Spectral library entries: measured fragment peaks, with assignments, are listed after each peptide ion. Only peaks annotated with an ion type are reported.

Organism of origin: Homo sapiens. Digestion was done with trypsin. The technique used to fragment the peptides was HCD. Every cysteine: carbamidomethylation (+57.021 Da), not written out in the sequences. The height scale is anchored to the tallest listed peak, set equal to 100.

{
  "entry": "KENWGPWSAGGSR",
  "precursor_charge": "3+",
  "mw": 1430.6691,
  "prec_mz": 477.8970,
  "mz": [102.055,131.082,159.078,159.092,175.119,284.136,319.171,359.169,376.193,447.230,516.251,534.262,615.288,720.342],
  "RelativeIntensity": [4.6,8.0,6.3,33.0,17.2,5.8,15.7,6.3,100.0,52.4,5.0,78.9,32.7,16.3],
  "assignment": ["imm(E)","internal SA-CO","internal SA","imm(W)","y1","internal PW","y3","y4-NH3","y4","y5","y6-H2O","y6","b5","y7"]
}
Probability: 0.99

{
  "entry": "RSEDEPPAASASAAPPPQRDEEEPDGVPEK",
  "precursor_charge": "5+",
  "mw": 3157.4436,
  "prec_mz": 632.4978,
  "mz": [102.056,129.103,130.087,131.082,141.103,147.113,159.077,169.098,195.113,199.108,212.104,227.103,230.115,240.135,266.151,276.156,337.188,348.651,355.197,357.657,371.193,373.210,406.179,441.702,468.218,477.220,488.210,511.732,520.737,529.300,547.250,574.605,589.257,590.767,599.771,606.956,617.254,626.285,627.299,644.321,670.807,714.307,724.355,741.380,812.877,861.404,882.397,901.422,909.931,945.447,953.436,981.446,1022.452,1024.476,1252.536],
  "RelativeIntensity": [8.7,6.7,5.5,4.6,5.6,12.5,11.6,7.0,5.1,4.7,6.2,11.6,4.8,6.6,5.0,4.0,5.3,4.6,4.8,17.0,26.3,69.5,14.4,14.6,3.8,26.1,32.8,24.3,15.2,20.0,23.6,21.9,9.7,28.5,9.0,81.3,100.0,15.3,4.1,4.6,5.1,18.0,13.8,18.3,29.4,56.3,18.9,7.5,70.9,6.9,19.5,9.2,6.5,4.8,4.6],
  "assignment": ["imm(E)","y1-H2O","y1-NH3","internal AS-CO","internal PA-CO","y1","internal AS","internal PA","internal PP","internal EP-CO","internal AAS-H2O","internal EP","internal AAS","internal PAA","internal PPA","y2","internal PPAA","b6-H2O++","y3-H2O","b6++","y7++","y3","b7++","b8++","b9-H2O++","b9++","b4","b10-H2O++","b10++","y5","b11-H2O++","y15+++","a5","b12-H2O++","b12++","y16+++","b5","b13-H2O++","y6-NH3","y6","b14++","b6","y7-NH3","y7","y14++","y15++","b8","y16-NH3++","y16++","y17++","b9","y9-H2O","b10-H2O","y19++","b13-NH3"]
}
Probability: 0.99

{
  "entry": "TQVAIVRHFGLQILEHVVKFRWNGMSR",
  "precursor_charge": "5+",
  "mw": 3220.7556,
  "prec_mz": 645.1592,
  "mz": [110.072,120.081,175.119,212.103,213.087,230.114,329.183,527.256,591.300,632.321,640.839,675.886,690.373,750.342,758.902,814.421,823.420,853.489,879.967,880.467,903.830,936.507,937.010,941.521,965.200,1000.541,1001.042,1085.594],
  "RelativeIntensity": [19.1,10.1,10.0,15.2,3.8,100.0,15.4,9.2,18.6,5.9,70.2,3.8,43.8,8.1,60.3,10.5,43.9,3.7,47.0,58.3,8.7,28.9,39.3,11.7,6.9,10.4,15.5,8.2],
  "assignment": ["imm(H)","imm(F)","y1","b2-H2O","b2-NH3","b2","b3","y8++","y9++","y10-NH3++","y10++","b12++","y11++","y6","y12++","y13-H2O++","y13++","b15++","y14++","y14++ M+1","y22+++","y15++","y15++ M+1","y23+++","y24+++","y16++","y16++ M+1","y18++"]
}
Probability: 0.99

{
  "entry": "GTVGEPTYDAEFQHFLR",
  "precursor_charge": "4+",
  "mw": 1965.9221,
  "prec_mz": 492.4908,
  "mz": [101.072,102.056,110.072,120.081,129.103,131.082,136.076,141.066,157.098,159.077,171.113,173.129,175.120,181.098,187.072,199.108,201.087,201.124,240.135,251.103,276.135,279.098,284.125,286.139,286.669,288.204,316.115,342.184,424.235,426.198,435.274,444.208,479.751,488.754,508.581,508.917,524.274,572.332,581.786,663.321,700.392,713.844,714.348,762.366,847.459,976.511,1047.545,1162.568],
  "RelativeIntensity": [3.0,11.6,5.1,100.0,13.9,15.3,66.8,6.7,8.8,23.8,8.1,4.7,16.7,5.3,13.8,5.8,4.2,3.0,7.9,10.5,3.0,6.1,3.4,4.8,3.6,9.7,6.8,3.1,8.8,6.2,11.0,4.8,5.9,5.1,4.3,6.9,15.7,19.7,19.3,8.6,9.3,3.3,3.8,3.9,13.1,5.0,5.5,4.4],
  "assignment": ["imm(Q)","imm(E)","imm(H)","imm(F)","internal VG-CO","a2","imm(Y)","b2-H2O","internal VG","b2","internal PT-CO","internal TV-CO","y1","internal PT-H2O","internal GE","internal PT","internal AE","internal TV","b3-H2O","internal YD-CO","internal FQ","internal YD","internal GEP","internal VGE","y4++","y2","internal DAE","y5-NH3++","y6++","b5-H2O","y3","b5","y7-H2O++","y7++","y12+++","y12+++ M+1","y8++","y4","y9++","y10++","y5","y11++","y11++ M+1","y12++","y6","y7","y8","y9"]
}
Probability: 0.99

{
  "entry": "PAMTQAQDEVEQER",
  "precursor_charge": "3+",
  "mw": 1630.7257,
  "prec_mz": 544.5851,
  "mz": [101.072,102.056,112.087,141.102,158.092,169.097,175.119,300.137,304.161,315.130,383.173,401.185,415.195,432.223,507.731,511.236,512.232,529.246,561.264,582.273,583.255,600.285,660.332,728.334,732.323,771.365,789.375,843.367,886.387,904.401,972.407],
  "RelativeIntensity": [27.9,45.4,9.5,11.0,7.1,28.5,63.3,20.4,18.2,8.4,13.4,15.3,8.7,33.5,9.4,7.5,7.6,44.6,100.0,7.4,10.5,20.4,65.7,9.2,7.2,10.7,30.0,19.3,8.0,66.5,9.7],
  "assignment": ["imm(Q)","imm(E)","imm(R-NH3)","a2","y1-NH3","b2","y1","b3","y2","internal AQD","b4-H2O","b4","y3-NH3","y3","y8-H2O++","b5-H2O","y13+++","b5","y4","b6-H2O","b6-NH3","b6","y5","b7","y12++","y6-H2O","y6","b8","y7-H2O","y7","b9"]
}
Probability: 0.99

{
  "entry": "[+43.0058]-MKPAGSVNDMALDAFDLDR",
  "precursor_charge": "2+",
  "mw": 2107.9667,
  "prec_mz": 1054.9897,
  "mz": [141.102,147.059,169.097,175.119,226.119,226.156,273.121,286.122,290.147,297.192,303.150,313.151,354.213,400.200,403.230,412.220,471.240,518.257,526.262,641.290,665.325,736.362,851.389,894.919,903.919,958.968,959.458,964.473,967.967,1035.511,1046.485,1166.551,1281.580,1378.605,1395.621,1494.685,1581.721,1621.721,1638.743,1692.758,1709.777,1806.830],
  "RelativeIntensity": [12.6,4.0,18.6,51.7,24.0,4.5,4.6,26.5,6.7,7.3,6.5,32.6,7.1,7.5,65.2,13.6,5.4,13.6,9.3,20.6,12.9,95.3,46.0,6.3,53.0,5.6,8.4,40.3,37.8,54.7,4.9,80.3,35.5,5.8,82.8,30.3,24.3,4.8,57.4,3.9,31.9,100.0],
  "assignment": ["internal PA-CO","a1","internal PA","y1","internal PAG","internal KP","y2-NH3","b2-NH3","y2","internal KPA","b2","internal PAGS","internal KPAG","b3","y3","internal PAGSV","b4","y4","internal PAGSVN","y11++","y5","y6","y7","y17-H2O++","y17++","y18-H2O++","y18-NH3++","y8","y18++","y9","p-NH3++","y10","y11","y12-NH3","y12","y13","y14","y15-NH3","y15","y16-NH3","y16","y17"]
}
Probability: 0.99